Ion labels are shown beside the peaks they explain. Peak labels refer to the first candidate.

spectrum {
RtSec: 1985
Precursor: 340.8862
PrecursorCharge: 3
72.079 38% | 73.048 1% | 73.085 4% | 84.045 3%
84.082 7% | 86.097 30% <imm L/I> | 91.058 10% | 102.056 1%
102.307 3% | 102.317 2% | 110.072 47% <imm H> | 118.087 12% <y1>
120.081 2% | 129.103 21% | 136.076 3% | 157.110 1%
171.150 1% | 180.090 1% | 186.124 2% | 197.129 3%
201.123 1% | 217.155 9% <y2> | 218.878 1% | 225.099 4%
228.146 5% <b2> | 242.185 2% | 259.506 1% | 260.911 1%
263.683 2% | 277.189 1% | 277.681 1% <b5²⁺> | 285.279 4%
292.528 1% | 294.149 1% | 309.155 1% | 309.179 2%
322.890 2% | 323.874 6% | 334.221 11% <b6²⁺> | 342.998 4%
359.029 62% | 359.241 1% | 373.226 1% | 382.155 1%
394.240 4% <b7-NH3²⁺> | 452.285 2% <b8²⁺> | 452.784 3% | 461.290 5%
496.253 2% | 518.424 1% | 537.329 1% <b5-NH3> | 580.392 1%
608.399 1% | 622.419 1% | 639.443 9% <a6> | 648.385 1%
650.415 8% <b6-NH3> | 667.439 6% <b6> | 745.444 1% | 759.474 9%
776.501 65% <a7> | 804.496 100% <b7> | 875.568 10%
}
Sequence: RAARVIHVV [75%] / VRRAAIHVV [20%]
Observed mass: 1019.637 Da

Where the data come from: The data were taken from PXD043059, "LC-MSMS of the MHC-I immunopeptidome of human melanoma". Sample from Homo sapiens. Prep note: protease digestion skipped. These spectra were measured on orbitrap.